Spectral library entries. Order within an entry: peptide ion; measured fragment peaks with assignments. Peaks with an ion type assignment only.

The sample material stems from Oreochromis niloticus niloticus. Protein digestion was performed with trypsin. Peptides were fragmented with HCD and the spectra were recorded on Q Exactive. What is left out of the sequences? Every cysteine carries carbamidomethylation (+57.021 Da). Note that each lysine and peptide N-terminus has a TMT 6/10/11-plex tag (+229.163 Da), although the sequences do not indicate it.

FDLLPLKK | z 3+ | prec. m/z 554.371
120.081 : 387 = imm. F
230.170 : 999 = tag ion
349.244 : 58 = a1
376.275 : 453 = y1
377.239 : 85 = b1
472.339 : 343 = y4++
492.265 : 372 = b2
528.882 : 64 = y5++
585.423 : 107 = y6++
605.350 : 180 = b3
642.935 : 73 = y7++
718.434 : 163 = b4
943.670 : 179 = y4
Confidence in the match: near certain